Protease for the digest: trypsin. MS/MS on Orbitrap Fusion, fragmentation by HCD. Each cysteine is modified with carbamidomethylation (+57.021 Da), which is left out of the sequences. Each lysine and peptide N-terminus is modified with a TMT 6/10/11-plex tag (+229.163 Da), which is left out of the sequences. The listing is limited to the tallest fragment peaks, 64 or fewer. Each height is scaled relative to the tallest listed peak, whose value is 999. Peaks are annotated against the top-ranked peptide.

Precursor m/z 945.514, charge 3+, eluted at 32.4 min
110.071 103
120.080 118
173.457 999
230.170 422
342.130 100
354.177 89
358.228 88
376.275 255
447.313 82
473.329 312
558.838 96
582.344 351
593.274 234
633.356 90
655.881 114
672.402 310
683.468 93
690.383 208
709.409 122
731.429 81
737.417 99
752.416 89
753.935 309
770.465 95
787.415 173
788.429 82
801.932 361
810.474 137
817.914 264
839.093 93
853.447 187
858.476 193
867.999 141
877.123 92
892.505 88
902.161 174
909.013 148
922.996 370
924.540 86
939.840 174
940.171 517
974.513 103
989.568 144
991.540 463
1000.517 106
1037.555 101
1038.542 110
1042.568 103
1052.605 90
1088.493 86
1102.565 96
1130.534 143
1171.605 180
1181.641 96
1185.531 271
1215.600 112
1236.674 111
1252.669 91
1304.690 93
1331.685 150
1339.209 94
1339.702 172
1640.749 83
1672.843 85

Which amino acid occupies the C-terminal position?
K, that is, lysine.

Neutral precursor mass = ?
Using (m/z − 1.00728) × 3, the mass is 2833.520 Da.

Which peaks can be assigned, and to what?
y1 +K 376.275 | y2 +P 473.329 | y3 +C 633.356 | y4 +G 690.383 | y5 +Y 853.447 | y6 +F 1000.517 | y8 +NT 1215.600 | y17(2+) 1252.669 | b6(2+) 558.838 | b8(2+) +VQ 672.402 | b9(2+) +Y 753.935 | b10(2+) +L 810.474 | b12-H2O(2+) 909.013 | prec-NH3(3+) 939.840 | immonium F 120.080 | cleaved tag 230.170 | prec-NH3(3+) 13C 940.171

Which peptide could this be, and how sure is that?
1) TDKELAVQYLNTFYGCPK: 0.99

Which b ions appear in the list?
b6, b8, b9 and b10.

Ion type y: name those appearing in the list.
y1, y2, y3, y4, y5, y6, y8 and y17.